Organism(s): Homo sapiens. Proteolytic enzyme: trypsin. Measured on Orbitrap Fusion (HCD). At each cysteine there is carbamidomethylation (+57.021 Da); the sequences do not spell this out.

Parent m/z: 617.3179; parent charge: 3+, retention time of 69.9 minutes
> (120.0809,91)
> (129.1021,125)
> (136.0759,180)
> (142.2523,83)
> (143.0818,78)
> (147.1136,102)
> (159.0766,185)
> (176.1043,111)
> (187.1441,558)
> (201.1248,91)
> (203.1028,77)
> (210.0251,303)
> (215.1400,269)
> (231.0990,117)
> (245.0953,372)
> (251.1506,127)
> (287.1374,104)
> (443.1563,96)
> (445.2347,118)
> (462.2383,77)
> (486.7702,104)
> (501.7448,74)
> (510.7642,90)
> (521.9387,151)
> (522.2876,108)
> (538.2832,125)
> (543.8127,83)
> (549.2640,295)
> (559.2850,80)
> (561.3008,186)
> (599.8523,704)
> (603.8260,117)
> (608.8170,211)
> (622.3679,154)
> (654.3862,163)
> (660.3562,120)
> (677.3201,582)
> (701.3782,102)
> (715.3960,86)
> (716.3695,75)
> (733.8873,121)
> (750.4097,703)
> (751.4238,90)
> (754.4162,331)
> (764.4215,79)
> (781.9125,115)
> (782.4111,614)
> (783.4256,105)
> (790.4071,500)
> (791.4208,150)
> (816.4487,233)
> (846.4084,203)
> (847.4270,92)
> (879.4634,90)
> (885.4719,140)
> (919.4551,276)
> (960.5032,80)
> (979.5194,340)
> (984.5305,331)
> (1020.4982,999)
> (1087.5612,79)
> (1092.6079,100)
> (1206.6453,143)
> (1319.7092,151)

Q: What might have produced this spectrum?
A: TGQPM[+15.9949]INLYTDR[+6.0201]ETGK[+4.0251]
Assignment confidence: confident, 99%
Other contenders: none

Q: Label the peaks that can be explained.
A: imm. Y at 136.0759 | b2 at 159.0766 | b3 at 287.1374 | y9-NH3++ at 538.2832 | y10++ at 603.8260 | y11++ at 660.3562 | y6 at 715.3960 | y12++ at 733.8873 | y13-CH4SO++ at 750.4097 | y13++ at 782.4111 | y7 at 816.4487 | y8 at 979.5194 | y9 at 1092.6079 | y10 at 1206.6453 | y11 at 1319.7092

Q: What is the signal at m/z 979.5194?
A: The peak at m/z 979.5194 is the ion y8, which here means the last 8 residues (YTDRETGK), charge 1+.